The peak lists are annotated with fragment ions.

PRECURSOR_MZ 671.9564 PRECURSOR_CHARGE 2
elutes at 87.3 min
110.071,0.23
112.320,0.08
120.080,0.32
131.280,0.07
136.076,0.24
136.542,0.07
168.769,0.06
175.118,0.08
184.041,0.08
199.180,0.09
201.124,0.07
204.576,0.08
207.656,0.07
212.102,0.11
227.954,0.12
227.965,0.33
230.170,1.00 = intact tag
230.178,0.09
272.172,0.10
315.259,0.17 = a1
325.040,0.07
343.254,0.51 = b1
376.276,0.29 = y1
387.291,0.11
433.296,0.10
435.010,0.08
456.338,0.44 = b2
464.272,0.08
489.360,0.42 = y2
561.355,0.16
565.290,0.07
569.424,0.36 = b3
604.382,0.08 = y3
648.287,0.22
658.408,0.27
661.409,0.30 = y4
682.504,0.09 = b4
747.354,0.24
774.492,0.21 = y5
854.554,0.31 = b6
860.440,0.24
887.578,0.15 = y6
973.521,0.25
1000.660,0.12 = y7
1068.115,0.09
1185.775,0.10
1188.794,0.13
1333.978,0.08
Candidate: [TMT6plex]-LILLGDIK[TMT6plex]
Confidence in the match: very high, 99%
Molecular formula: C58[13C]8H117N11[15N]2O15
Calculated mass: 1341.9001 Da
Cleavages seen: 7 of 7
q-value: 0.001
Order not fixed by the main ion series: none

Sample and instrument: organism=Drosophila melanogaster. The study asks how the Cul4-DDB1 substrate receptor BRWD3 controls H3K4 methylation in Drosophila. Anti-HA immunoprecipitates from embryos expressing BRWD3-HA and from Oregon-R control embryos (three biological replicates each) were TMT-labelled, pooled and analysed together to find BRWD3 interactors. Experimental condition: material: embryos; time: 18-24 h after egg laying; extract: anti-HA immunoprecipitation; mixed conditions: BRWD3-HA IP and Oregon-R control IP, 3 replicates each. The proteins were cleaved with trypsin. Measured on Orbitrap Fusion (HCD).